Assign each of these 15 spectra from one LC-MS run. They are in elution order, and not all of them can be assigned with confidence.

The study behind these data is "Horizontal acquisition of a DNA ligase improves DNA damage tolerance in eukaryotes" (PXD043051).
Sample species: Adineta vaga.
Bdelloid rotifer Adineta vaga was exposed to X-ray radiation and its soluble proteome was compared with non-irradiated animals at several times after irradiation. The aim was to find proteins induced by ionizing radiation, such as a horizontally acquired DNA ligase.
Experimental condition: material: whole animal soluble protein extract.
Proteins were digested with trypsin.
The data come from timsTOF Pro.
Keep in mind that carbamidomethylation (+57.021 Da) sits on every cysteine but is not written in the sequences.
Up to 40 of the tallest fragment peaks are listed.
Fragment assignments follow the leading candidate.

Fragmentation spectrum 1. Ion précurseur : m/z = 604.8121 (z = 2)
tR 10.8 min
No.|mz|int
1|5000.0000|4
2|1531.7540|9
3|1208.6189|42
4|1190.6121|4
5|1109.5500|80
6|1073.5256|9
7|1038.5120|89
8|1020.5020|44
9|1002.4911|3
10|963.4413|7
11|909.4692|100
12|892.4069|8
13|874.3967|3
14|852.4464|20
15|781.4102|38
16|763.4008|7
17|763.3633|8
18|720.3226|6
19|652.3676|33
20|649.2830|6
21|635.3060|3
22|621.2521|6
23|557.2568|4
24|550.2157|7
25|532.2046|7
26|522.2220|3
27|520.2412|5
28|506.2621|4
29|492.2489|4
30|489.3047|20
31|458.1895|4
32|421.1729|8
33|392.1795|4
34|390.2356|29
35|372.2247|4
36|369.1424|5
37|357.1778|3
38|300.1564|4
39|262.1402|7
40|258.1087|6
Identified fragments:
ion	m/z
y8	909.4692
y9	1038.5120
y10	1109.5500
y9-H2O	1020.5020
parent	1208.6189
y6	781.4102
y5	652.3676
y3	390.2356
y4	489.3047
y7	852.4464
int. GAEY	421.1729
y6-H2O	763.4008
y2	262.1402
b7	720.3226
int. AEG	258.1087
y3-H2O	372.2247
b3	300.1564
b6	557.2568
int. YVKD	506.2621
int. EYV	392.1795
b4	357.1778
Leading candidate: VAEGAEYVKDK
P(correct): 0.99
Mods: none | Matched intensity: 84% | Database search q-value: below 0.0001

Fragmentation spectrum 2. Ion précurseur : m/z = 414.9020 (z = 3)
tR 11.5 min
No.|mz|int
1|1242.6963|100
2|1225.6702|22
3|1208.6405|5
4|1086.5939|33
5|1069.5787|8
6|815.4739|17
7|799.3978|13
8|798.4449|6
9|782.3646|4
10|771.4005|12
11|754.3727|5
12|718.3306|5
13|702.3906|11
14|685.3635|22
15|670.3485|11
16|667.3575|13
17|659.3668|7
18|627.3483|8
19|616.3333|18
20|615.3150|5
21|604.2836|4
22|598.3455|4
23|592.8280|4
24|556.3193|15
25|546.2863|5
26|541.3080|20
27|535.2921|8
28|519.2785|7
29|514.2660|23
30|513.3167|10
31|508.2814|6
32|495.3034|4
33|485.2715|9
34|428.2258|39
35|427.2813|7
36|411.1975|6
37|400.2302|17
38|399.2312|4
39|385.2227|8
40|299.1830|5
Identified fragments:
ion	m/z
parent	1242.6963
b4	428.2258
y9	1086.5939
y5-NH3	685.3635
b5	541.3080
a4	400.2302
y6	815.4739
y4-NH3	556.3193
b7	799.3978
a7	771.4005
b6	670.3485
y5	702.3906
a5	513.3167
y3-NH3	427.2813
y8²⁺	508.2814
b4-NH3	411.1975
y6-NH3	798.4449
b3	299.1830
b7-NH3	782.3646
y6-H2O²⁺	399.2312
Leading candidate: RAAEIEELRR
P(correct): 0.99
Mods: none | Matched intensity: 68% | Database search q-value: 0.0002

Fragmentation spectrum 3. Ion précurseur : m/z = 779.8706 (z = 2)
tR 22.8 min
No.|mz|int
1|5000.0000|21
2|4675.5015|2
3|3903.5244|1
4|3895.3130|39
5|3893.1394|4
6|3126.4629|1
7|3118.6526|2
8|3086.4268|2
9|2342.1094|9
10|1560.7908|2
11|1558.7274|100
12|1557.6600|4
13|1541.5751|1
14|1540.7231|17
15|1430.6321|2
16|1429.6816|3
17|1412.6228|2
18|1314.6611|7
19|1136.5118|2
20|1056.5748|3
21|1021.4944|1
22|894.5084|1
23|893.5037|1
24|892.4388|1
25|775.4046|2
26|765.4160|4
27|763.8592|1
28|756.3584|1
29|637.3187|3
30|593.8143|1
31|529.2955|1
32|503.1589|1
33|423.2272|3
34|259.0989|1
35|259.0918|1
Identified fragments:
ion	m/z
parent	1558.7274
y10	1314.6611
y6	765.4160
y8	1056.5748
y11	1429.6816
y3	423.2272
y5	637.3187
b11	1412.6228
b9	1136.5118
b8	1021.4944
b4	503.1589
y7+i	894.5084
y7	893.5037
Leading candidate: EDEEYKKVDFEK
P(correct): 0.90
Mods: none | Matched intensity: 53% | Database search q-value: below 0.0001

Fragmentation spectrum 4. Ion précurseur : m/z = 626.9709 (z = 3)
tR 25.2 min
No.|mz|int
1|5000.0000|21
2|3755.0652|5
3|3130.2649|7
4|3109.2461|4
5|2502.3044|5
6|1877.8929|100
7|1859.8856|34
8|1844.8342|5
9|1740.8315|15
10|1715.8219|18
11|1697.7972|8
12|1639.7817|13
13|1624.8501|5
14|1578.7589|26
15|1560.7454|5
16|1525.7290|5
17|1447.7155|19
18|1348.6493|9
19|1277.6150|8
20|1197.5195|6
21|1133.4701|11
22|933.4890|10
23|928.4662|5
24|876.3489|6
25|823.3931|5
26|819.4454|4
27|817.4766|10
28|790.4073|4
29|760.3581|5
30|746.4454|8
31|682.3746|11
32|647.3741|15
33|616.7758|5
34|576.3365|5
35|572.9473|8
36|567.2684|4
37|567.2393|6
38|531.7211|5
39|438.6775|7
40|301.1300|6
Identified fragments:
ion	m/z
y7	647.3741
b9	1133.4701
y9	817.4766
y8	746.4454
b7²⁺	438.6775
b7	876.3489
b9²⁺	567.2393
y6	576.3365
b10²⁺	616.7758
b8²⁺	531.7211
Leading candidate: CVNHNHNWAVAGLSATK
P(correct): 0.90
Mods: only the fixed ones | Matched intensity: 17% | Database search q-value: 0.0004

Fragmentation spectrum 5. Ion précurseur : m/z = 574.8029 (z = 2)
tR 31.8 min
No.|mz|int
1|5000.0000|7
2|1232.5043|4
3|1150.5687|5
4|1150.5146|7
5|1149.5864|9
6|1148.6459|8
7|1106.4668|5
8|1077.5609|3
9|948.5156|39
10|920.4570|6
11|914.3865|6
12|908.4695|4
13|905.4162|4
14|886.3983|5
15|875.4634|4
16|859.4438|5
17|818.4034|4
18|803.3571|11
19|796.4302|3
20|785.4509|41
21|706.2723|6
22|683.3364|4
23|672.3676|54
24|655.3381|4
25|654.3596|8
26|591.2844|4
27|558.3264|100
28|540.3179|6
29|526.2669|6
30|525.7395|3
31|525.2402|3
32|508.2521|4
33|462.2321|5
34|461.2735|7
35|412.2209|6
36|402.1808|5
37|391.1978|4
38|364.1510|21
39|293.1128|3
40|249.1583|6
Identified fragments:
ion	m/z
y6	558.3264
y7	672.3676
y8	785.4509
y9	948.5156
b3	364.1510
y7-H2O	654.3596
y5	461.2735
int. PGGSI	412.2209
y6-H2O	540.3179
b5	591.2844
int. YLN	391.1978
y7-NH3	655.3381
y10	1077.5609
int. EY	293.1128
Leading candidate: AEYLNPGGSIK
P(correct): 0.99
Mods: none | Matched intensity: 68% | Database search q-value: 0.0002

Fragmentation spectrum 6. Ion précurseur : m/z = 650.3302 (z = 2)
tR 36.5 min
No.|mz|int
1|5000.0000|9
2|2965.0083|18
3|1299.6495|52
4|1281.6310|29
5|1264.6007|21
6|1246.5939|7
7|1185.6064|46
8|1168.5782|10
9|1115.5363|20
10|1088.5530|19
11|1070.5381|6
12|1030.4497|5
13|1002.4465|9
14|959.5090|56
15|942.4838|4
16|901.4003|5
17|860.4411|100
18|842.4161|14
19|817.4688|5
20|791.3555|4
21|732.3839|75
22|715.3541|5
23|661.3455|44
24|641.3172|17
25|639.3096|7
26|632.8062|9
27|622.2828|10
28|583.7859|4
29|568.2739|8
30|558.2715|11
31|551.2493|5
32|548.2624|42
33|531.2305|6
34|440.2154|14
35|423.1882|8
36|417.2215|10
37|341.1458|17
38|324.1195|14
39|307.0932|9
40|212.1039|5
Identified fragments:
ion	m/z
y7	860.4411
y6	732.3839
y8	959.5090
parent	1299.6495
y10	1185.6064
y5	661.3455
y4	548.2624
y9	1088.5530
parent-H2O²⁺	641.3172
b3	341.1458
b4	440.2154
b3-NH3	324.1195
b6-NH3	622.2828
y3	417.2215
y10-NH3	1168.5782
b4-NH3	423.1882
b5	568.2739
b6	639.3096
y9-H2O	1070.5381
y4-NH3	531.2305
b5-NH3	551.2493
y6-NH3	715.3541
b2	212.1039
y8-NH3	942.4838
Leading candidate: NPEVQALMQNR
P(correct): 0.99
Mods: none | Matched intensity: 76% | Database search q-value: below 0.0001

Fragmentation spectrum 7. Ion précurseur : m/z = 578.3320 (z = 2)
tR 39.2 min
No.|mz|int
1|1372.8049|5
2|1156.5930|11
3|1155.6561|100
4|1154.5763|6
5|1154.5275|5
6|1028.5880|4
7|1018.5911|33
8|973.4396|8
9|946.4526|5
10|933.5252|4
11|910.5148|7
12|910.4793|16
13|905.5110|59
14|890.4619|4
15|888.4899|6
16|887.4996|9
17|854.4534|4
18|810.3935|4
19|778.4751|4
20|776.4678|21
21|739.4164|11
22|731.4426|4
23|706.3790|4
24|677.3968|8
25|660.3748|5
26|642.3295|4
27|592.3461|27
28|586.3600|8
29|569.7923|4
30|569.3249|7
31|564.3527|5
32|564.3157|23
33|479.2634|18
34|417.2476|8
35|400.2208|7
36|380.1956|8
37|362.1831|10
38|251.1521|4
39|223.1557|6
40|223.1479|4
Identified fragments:
ion	m/z
parent	1155.6561
y8	905.5110
y9	1018.5911
b5	592.3461
y5	564.3157
y7	776.4678
b4	479.2634
b8	910.4793
b6	739.4164
b3-H2O	362.1831
y8-H2O	887.4996
y4	417.2476
y6	677.3968
b3	380.1956
y4-NH3	400.2208
parent-H2O²⁺	569.3249
y8-NH3	888.4899
a2	223.1557
a5	564.3527
y6-NH3	660.3748
b2	251.1521
Leading candidate: HIEVIFNGVK
P(correct): 0.99
Mods: none | Matched intensity: 80% | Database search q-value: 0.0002

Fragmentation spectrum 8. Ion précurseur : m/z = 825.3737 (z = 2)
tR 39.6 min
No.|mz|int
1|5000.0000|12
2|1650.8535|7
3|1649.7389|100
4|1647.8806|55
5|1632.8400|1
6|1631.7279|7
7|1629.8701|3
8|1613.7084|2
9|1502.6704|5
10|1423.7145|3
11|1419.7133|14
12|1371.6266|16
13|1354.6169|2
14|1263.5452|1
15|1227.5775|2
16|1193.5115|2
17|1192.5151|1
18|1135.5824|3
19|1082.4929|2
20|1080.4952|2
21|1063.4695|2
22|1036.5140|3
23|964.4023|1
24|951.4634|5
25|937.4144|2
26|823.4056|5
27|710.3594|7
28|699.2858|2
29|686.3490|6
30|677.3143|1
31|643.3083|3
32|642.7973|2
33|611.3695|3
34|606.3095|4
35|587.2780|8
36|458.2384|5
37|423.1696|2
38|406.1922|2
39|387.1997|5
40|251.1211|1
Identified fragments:
ion	m/z
parent	1649.7389
y12	1371.6266
y5	587.2780
y6	686.3490
y4	458.2384
y3	387.1997
y7	823.4056
y13	1502.6704
y8	951.4634
y11²⁺	642.7973
y9	1080.4952
y10	1227.5775
b10+i	1193.5115
y12-NH3	1354.6169
b9	1063.4695
b4	423.1696
b6	699.2858
b8	964.4023
b11	1263.5452
y12-H2O²⁺	677.3143
a2	251.1211
b10	1192.5151
Leading candidate: FMSGFEQHVEAPDR
P(correct): 0.99
Mods: none | Matched intensity: 57% | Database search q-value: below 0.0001

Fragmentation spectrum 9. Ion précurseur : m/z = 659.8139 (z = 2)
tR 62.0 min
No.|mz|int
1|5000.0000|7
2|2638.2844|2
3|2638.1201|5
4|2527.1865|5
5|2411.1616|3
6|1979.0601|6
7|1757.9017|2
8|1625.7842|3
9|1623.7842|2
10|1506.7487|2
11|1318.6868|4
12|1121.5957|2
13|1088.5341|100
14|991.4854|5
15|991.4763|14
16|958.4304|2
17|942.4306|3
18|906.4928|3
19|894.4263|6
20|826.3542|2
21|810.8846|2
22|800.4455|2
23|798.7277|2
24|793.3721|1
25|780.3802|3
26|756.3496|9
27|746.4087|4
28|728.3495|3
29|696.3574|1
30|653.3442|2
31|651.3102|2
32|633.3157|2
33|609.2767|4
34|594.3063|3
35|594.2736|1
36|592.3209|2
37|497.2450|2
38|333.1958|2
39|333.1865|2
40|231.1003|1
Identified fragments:
ion	m/z
y8	1088.5341
y7	991.4763
int. PPNWNF	756.3496
y6	894.4263
int. PPNWN	609.2767
y5	780.3802
y4	594.3063
parent-NH3²⁺	651.3102
y2	333.1958
b2	231.1003
Leading candidate: TEPPNWNFWK
P(correct): 0.99
Mods: none | Matched intensity: 64% | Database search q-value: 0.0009

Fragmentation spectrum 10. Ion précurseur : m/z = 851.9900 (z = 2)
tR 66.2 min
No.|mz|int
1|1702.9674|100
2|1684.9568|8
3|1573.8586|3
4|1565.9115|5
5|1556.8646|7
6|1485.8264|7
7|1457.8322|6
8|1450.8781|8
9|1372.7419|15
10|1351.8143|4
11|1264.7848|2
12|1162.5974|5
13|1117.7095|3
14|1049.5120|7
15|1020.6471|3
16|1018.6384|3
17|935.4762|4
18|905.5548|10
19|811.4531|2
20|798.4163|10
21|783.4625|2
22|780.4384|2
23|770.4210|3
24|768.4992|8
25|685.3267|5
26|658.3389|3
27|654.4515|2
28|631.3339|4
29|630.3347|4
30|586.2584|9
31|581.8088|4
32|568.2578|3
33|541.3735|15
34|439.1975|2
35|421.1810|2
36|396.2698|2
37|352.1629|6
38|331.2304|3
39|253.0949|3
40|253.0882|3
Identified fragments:
ion	m/z
parent	1702.9674
b12	1372.7419
y5	541.3735
y8	905.5548
b7	798.4163
b5	586.2584
y13	1450.8781
y7	768.4992
b14	1556.8646
b9	1049.5120
b13	1485.8264
a13	1457.8322
b3	352.1629
b10	1162.5974
y14	1565.9115
b6	685.3267
b10²⁺	581.8088
b8	935.4762
b11²⁺	630.3347
y12	1351.8143
b14-NH3²⁺	770.4210
y9	1018.6384
b2	253.0949
y10	1117.7095
b5-H2O	568.2578
y3	331.2304
b4-H2O	421.1810
b4	439.1975
y6	654.4515
y14²⁺	783.4625
y11	1264.7848
Leading candidate: HDVSFVIHNLPIIAK
P(correct): 0.99
Mods: none | Matched intensity: 90% | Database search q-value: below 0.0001

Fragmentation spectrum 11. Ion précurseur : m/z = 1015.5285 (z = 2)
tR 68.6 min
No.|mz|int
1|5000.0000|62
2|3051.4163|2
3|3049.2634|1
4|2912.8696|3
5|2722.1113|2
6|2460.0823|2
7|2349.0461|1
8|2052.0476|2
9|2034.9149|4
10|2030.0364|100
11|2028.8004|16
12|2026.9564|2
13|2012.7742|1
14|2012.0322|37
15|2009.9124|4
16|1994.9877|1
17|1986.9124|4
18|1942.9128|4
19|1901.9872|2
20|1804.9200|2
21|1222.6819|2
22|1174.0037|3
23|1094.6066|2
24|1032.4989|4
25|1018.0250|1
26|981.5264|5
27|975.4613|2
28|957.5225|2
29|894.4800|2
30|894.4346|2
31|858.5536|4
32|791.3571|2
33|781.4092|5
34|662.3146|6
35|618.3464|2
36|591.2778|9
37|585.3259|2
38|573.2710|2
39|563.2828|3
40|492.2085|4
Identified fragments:
ion	m/z
parent	2030.0364
b6-NH3	591.2778
b7-NH3	662.3146
y8	981.5264
y6	781.4092
b10-NH3	1032.4989
b5-NH3	492.2085
b8-NH3	791.3571
y10	1222.6819
y9	1094.6066
y5	618.3464
y16	1804.9200
y17	1901.9872
Leading candidate: QPGPEVAEQLSIYQETLK
P(correct): 0.90
Mods: none | Matched intensity: 46% | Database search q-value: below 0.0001

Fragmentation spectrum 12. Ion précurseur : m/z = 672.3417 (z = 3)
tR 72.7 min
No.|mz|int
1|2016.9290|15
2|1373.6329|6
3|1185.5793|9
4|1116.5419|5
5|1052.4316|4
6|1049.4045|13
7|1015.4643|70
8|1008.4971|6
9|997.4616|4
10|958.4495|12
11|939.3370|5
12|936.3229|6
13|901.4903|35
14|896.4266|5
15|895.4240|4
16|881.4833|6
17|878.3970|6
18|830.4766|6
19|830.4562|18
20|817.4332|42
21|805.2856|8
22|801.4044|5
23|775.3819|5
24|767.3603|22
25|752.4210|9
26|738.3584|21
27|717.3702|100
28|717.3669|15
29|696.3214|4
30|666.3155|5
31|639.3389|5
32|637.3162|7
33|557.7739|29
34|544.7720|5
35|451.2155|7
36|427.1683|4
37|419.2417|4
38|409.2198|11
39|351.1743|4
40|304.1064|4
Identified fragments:
ion	m/z
b9	1015.4643
y8	901.4903
b10²⁺	557.7739
b6	738.3584
y7	830.4562
y6	717.3669
b8	958.4495
b11	1185.5793
b7²⁺	451.2155
y12²⁺	639.3389
b9-H2O	997.4616
y3	419.2417
Leading candidate: HCILVDYGGVAIPNSPFR
P(correct): 0.90
Mods: only the fixed ones | Matched intensity: 42% | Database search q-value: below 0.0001
Further peaks fit a co-eluting peptide: YDHEEMMLFPNVGFQR [z=3] - b6 805.2856, y7 817.4332, b7 936.3229, b8 1049.4045

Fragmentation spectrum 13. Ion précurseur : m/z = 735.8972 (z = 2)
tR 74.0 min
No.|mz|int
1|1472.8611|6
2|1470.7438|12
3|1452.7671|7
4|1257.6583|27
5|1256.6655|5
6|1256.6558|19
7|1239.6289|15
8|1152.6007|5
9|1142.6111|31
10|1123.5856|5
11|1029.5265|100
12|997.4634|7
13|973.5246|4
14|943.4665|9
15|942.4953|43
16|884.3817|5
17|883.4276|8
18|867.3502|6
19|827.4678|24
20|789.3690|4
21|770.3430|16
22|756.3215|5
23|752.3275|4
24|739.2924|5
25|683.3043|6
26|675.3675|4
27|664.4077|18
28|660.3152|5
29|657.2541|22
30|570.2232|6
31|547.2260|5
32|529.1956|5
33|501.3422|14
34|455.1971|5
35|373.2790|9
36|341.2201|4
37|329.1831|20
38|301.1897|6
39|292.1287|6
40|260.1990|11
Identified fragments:
ion	m/z
y8	1029.5265
y7	942.4953
y9	1142.6111
y10+i	1257.6583
y6	827.4678
b3	329.1831
y10	1256.6558
y5	664.4077
y10-NH3	1239.6289
y4	501.3422
y2	260.1990
y3	373.2790
int. YQ	292.1287
a3	301.1897
int. DYYQ	570.2232
int. YYQ	455.1971
int. SDYY	529.1956
int. LNL	341.2201
Leading candidate: TLNLSDYYQIIK
P(correct): 0.99
Mods: none | Matched intensity: 70% | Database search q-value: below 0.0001

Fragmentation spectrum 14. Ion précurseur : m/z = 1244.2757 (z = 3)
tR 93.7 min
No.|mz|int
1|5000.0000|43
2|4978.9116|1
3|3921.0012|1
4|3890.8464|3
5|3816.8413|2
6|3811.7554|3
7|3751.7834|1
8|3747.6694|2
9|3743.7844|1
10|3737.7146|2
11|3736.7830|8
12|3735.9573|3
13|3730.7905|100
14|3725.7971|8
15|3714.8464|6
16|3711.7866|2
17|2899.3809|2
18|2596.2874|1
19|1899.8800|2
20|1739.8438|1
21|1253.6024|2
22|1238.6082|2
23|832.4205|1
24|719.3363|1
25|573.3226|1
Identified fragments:
ion	m/z
parent	3730.7905
y25	2899.3809
y16	1899.8800
b7	832.4205
b6	719.3363
y15	1739.8438
y5	573.3226
Leading candidate: EYGQLQINTGSVEWLLCPHSECQLAMLPSEIK
P(correct): 0.60
Competing matches: something unlisted, 0.40

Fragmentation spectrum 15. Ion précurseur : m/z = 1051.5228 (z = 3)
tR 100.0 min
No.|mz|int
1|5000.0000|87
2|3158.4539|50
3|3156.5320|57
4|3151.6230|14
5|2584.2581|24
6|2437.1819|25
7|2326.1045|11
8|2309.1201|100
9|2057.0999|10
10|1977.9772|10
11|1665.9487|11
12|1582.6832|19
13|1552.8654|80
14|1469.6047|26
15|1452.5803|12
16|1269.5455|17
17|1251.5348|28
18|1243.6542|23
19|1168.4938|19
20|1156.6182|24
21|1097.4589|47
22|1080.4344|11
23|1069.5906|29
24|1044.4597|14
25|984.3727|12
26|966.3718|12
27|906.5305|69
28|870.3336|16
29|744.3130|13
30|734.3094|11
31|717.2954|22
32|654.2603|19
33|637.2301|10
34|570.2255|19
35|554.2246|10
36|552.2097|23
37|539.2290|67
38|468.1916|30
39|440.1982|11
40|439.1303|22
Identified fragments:
ion	m/z
y14	1552.8654
y8	906.5305
y9	1069.5906
y10	1156.6182
y11	1243.6542
y15	1665.9487
b22-H2O	2326.1045
Leading candidate: CPVNANDVNTAVMTLPVLSSYPSLSLYVK
P(correct): 0.60
Competing matches: something unlisted, 0.40